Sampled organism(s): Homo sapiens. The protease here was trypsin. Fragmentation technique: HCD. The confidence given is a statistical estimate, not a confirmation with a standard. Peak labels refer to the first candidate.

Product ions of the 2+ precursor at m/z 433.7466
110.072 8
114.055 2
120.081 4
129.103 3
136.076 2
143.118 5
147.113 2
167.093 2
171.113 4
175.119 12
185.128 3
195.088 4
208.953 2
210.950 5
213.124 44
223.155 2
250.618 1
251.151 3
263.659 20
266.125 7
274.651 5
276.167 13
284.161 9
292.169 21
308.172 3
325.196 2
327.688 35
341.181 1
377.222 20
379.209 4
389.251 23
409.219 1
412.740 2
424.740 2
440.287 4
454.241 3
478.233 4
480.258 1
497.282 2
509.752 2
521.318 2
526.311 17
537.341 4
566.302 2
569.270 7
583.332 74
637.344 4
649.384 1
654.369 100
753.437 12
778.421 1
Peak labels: 110.072 Imm-H, 114.055 b1, 143.118 internal-VA-CO, 167.093 internal-GH-CO, 171.113 internal-VA, 175.119 y1, 185.128 a2, 195.088 internal-GH, 213.124 b2, 223.155 internal-HL-CO, 251.151 internal-HL, 263.659 y4 2+, 266.125 internal-AGH, 276.167 y2, 284.161 b3, 292.169 y5 2+, 308.172 internal-GHL, 327.688 y6 2+, 341.181 b4, 377.222 y7 2+, 379.209 internal-AGHL, 389.251 y3, 409.219 internal-GHLT, 424.740 precursor-H2O 2+, 526.311 y4, 566.302 y5-NH3, 583.332 y5, 637.344 y6-NH3, 654.369 y6, 753.437 y7
Potential peptides: {"[+42.0106]-AVAGHLTR": "very high, 99%"}
Chemical formula: C37H63N13O11
Monoisotopic mass: 865.4770 Da
Precursor error: +1.9 ppm
Intensity explained: 88%
Cleavages seen: 7 of 7
Source protein: N-acetylglucosamine-1-phosphodiester alpha-N-acetylglucosaminidase (NAGPA, Q9UK23)
Position in protein: 89-96
Organism: Homo sapiens